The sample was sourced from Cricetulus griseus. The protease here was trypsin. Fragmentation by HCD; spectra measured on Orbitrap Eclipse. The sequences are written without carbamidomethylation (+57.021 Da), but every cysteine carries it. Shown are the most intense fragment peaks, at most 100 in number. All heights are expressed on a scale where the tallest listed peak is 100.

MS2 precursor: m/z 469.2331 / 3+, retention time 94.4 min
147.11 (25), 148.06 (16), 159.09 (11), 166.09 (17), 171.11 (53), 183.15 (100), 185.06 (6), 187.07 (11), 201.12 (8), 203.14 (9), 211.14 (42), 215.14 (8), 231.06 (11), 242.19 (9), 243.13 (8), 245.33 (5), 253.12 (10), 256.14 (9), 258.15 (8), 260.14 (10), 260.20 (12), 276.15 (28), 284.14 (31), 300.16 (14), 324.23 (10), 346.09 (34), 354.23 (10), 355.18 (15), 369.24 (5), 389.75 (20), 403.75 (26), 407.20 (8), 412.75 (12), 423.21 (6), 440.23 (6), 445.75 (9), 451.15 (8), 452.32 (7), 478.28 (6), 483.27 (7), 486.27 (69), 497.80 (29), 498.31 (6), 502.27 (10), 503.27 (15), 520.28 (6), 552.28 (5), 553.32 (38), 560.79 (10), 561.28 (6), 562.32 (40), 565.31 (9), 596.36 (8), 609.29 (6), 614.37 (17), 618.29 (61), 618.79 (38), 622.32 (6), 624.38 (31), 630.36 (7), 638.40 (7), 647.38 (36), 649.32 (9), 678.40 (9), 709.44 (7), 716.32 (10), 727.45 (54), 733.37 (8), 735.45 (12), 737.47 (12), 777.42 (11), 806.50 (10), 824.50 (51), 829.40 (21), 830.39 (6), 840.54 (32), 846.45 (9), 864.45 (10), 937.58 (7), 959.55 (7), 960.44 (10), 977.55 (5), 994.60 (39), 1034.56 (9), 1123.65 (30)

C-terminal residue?
Glutamate (E)

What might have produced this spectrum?
GIDDDLKELMKE (very high, 99%)

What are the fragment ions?
148.06 = y1, 171.11 = b2, 258.15 = a3, 276.15 = y2, 407.20 = y3, 445.75 = y7^2+, 502.27 = y4-H2O, 503.27 = y8^2+, 520.28 = y4, 560.79 = y9^2+, 609.29 = y10-H2O^2+, 618.29 = y10^2+, 649.32 = y5, 777.42 = y6
Probably mixed in: LGIEGLSLHNILK, charge 3, m/z 469.62; its peaks: 147.11 = y1, 260.20 = y2, 624.38 = y5, 737.47 = y6, 824.50 = y7, 937.58 = y8, 994.60 = y9, 1034.56 = b10, 1123.65 = y10